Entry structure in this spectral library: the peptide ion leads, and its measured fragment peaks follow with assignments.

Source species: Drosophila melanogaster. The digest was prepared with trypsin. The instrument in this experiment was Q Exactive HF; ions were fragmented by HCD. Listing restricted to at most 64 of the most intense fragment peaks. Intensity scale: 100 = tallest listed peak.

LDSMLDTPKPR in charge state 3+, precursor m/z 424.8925
101.071 9
102.055 10
104.053 56 Imm-M
110.072 100
112.087 7 Imm-R-NH3
115.087 7
120.081 69
129.102 68
130.086 13
136.076 47
143.082 34
143.118 14
147.113 17
157.134 11
158.093 9 y1-NH3
173.129 17
175.072 11
175.119 61 y1
183.113 29
183.149 14
191.085 29
191.118 10
197.128 8
201.123 39 a2
203.066 11
204.134 17
217.137 16
219.080 24
223.155 34
226.155 17
229.118 30 b2
244.165 16
249.162 18 y4^2+
251.150 25
255.146 11 y2-NH3
272.172 37 y2
288.202 9
299.687 11 y5^2+
316.096 22 int(DSM-H2O)
334.107 9 int(DSM)
400.267 8 y3
413.742 14 y7^2+
416.213 19
423.212 9
430.276 7
472.331 8
479.262 9 y8^2+
497.321 60 y4
503.293 15
522.782 7 y9^2+
540.818 26
554.342 13
598.367 66 y5
600.383 48
629.328 9
630.350 10
638.376 9
655.340 8
695.384 11 y6-H2O
713.371 48
713.481 15
714.396 23
810.484 9
826.478 39 y7
P(correct): 0.99

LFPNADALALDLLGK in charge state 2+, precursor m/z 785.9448
101.071 8
102.055 6
110.071 15
115.086 9
120.081 100 Imm-F
129.102 34 y1-H2O
130.086 13 y1-NH3
136.075 22
147.112 19 y1
158.092 6 int(NA-CO)
167.081 16
169.097 7
175.119 8
184.107 21 int(PN-CO)
185.128 7 int(AL)
186.087 10 int(NA)
186.123 22 y2-H2O
201.122 8
204.134 51 y2
211.143 10
212.102 94 int(PN)
229.114 8
233.164 70 a2
244.165 6
251.150 6
258.108 7 int(ADA)
261.158 16 b2
283.139 47 int(PNA)
300.153 14 int(DAL)
301.114 6 int(NAD)
317.217 29 y3
342.201 8 int(LDL)
371.190 9 int(ADAL)
381.139 25
398.165 40 int(PNAD)
413.239 15 int(LALD)
424.182 6
429.268 8
430.300 30 y4
452.175 17
469.203 21 int(PNADA)
484.276 8
526.322 9
537.262 7
545.327 25 y5
554.292 10
565.259 7
582.283 17 int(PNADAL)
599.299 8
646.866 7 y13-H2O^2+
647.348 8 y13-NH3^2+
653.325 14
655.867 44 y13^2+
658.411 26 y6
670.333 7
729.448 53 y7
842.532 35 y8
881.432 24
913.573 33 y9
994.514 8
1028.599 31 y10
1099.631 41 y11
1213.675 31 y12
1310.727 29 y13
P(correct): 0.99

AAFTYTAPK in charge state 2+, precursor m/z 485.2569
101.071 6
102.055 3
103.055 2
110.072 11
114.092 3
115.087 31 a2
120.081 100 Imm-F
128.107 3
129.102 29 y1-H2O
130.086 10 y1-NH3
136.076 18 Imm-Y
141.102 3 int(AP-CO)
143.082 15 b2
143.118 3
145.098 3 int(TA-CO)
147.113 17 y1
155.082 2 int(TA-H2O)
159.113 24
169.097 3 int(AP)
173.092 4 int(TA)
173.129 4
175.119 7
176.107 8
177.103 3
187.108 4
187.144 18
191.118 8 int(AF-CO)
197.129 3
200.139 3
201.124 3
207.112 2
215.139 4
219.113 3 int(AF)
221.129 11 int(FT-CO)
226.155 9 y2-H2O
231.113 3 int(FT-H2O)
234.146 3
237.122 6 int(TY-CO)
244.166 49 y2
245.129 2
247.107 4 int(TY-H2O)
248.161 3
249.123 6 int(FT)
265.118 4 int(TY)
288.202 3
315.202 11 y3
318.144 2
320.160 3 int(AFT)
348.155 5 int(TYT-H2O)
366.167 3 int(TYT)
394.176 2
416.251 10 y4
419.193 4
495.222 2
501.266 8
548.248 2
579.315 15 y5
656.368 3
680.361 18 y6
690.344 3
743.407 4
756.421 2
809.410 3
827.430 7 y7
P(correct): 0.99

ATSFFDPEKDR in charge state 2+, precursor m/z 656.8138
100.076 7
101.071 7
102.055 5 Imm-E
104.053 6
110.072 8
120.081 40 Imm-F
127.087 8
129.102 28
130.086 9
132.077 7
136.062 12
136.076 16
143.118 4
145.097 15 a2
147.113 14
155.081 16 b2-H2O
159.113 9
171.076 8 int(TS-H2O)
173.092 14 b2
173.128 6
175.119 28 y1
185.092 7
189.087 4 int(TS)
201.123 5
207.113 21 int(SF-CO)
215.140 4
216.099 4
224.103 10
226.083 5
226.119 5
228.134 6
235.108 25 int(SF)
242.113 24 b3-H2O
243.110 5
244.129 4 int(KD)
261.155 5
263.103 8 int(FD)
267.149 4
276.167 4
320.125 4
322.672 7 y5^2+
361.189 5
389.185 5 b4-H2O
418.242 9 y3
453.721 6 y7^2+
527.254 8 y8^2+
542.791 7
570.771 11 y9^2+
617.337 14
621.297 5 y10^2+
627.314 5 y5-NH3
643.316 7
644.336 100 y5
742.381 4
743.402 5
759.364 19 y6
814.444 6
817.415 9
905.449 5
906.433 25 y7
1049.503 6
1053.506 9 y8
1069.538 4
1140.530 13 y9
P(correct): 0.99